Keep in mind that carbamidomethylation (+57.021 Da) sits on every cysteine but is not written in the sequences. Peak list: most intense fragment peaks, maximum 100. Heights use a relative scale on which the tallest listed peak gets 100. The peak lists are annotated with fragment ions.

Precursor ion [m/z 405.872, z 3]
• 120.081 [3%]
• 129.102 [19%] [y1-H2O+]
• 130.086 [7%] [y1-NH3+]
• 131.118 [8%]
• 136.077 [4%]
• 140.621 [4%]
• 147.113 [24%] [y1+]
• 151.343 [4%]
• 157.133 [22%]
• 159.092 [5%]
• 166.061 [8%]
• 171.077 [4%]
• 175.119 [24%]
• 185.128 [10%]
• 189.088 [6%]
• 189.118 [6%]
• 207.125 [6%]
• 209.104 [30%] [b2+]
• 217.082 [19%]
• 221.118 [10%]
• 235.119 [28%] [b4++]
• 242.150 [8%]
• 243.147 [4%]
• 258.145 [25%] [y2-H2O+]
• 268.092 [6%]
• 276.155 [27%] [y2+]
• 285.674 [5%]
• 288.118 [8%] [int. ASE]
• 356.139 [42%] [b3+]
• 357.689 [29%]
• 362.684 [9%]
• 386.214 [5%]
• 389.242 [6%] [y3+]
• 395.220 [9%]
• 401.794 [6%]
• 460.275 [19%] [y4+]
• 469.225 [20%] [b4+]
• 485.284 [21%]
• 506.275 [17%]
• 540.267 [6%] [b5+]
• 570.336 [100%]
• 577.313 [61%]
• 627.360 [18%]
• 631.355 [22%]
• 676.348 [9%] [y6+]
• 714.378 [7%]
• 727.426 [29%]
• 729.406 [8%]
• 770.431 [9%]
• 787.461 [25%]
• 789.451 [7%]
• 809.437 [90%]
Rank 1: AHM(+15.99)LASEAIEK
Chance of being right: 99%
Modifications: oxidation on M3 | Chemical formula: C51H86N14O18S | Intensity explained: 30% | Bonds covered: 8 of 10 | Source protein: Protein PTCD3 homolog, mitochondrial-like (LOC113508484, A0A7E5X4M0) | Species: Trichoplusia ni | Precursor neutral mass: 1214.594 Da | Order not fixed by the main ion series: A1-H2, S6-E7

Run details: The study's record names Spodoptera frugiperda and Trichoplusia ni. Experimental condition: strain: High Five; material: cells; extract: tryptic peptides, high pH reversed-phase prefractionated; method: MaxQuant Andromeda peak list, HCD FTMS. Cleavage enzyme: trypsin. Fragment m/z values are singly charged equivalents where a charge could be assigned, and as recorded otherwise.